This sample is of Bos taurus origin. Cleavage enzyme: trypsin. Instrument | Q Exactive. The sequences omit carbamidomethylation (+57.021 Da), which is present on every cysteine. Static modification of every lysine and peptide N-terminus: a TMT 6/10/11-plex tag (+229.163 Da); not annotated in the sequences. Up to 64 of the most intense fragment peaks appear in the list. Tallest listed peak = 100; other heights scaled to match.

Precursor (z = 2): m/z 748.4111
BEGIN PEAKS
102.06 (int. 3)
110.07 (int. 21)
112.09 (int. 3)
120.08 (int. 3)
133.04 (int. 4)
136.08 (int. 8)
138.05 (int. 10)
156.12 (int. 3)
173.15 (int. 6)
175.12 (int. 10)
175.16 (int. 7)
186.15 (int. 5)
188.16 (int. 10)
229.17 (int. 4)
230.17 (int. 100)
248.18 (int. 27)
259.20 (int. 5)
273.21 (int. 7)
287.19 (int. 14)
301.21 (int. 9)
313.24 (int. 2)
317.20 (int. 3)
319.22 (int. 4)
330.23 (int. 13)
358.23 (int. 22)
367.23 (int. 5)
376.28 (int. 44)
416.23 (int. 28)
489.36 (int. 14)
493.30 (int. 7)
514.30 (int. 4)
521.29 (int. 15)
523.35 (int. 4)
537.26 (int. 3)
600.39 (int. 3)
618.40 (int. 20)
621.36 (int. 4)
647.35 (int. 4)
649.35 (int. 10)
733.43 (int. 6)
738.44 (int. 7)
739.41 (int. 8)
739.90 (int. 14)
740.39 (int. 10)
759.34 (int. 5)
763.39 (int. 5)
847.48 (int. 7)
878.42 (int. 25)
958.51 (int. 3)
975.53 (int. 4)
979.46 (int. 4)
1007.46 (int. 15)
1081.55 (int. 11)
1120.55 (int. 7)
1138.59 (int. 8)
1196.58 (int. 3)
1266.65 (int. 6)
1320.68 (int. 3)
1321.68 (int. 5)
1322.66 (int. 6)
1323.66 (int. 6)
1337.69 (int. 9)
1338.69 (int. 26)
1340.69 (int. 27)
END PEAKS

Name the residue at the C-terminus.
Lysine, K.

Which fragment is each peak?
376.28: y1 +K; 489.36: y2 +I; 618.40: y3 +E; 733.43: y4 +D; 847.48: y5 +N; 975.53: y6 +Q; 1138.59: y7 +Y; 287.19: b1 +G; 358.23: b2 +A; 521.29: b3 +Y; 649.35: b4 +Q; 763.39: b5 +N; 878.42: b6 +D; 1007.46: b7 +E; 1120.55: b8 +I; 600.39: y3-H2O; 259.20: a1; 330.23: a2; 493.30: a3; 621.36: a4; 979.46: a7; 739.41: precursor-H2O²⁺; 739.90: precursor-NH3²⁺; 102.06: immonium E; 136.08: immonium Y; 230.17: cleaved tag

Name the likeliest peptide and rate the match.
GAYQNDEIK
Estimated confidence: very strong, 99%

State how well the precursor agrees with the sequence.
Calculated m/z: 748.4115; error: -0.5 ppm.

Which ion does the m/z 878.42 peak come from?
It is b6 at m/z 878.42: the first 6 residues (GAYQND), charge 1+.

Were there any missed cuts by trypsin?
It has none.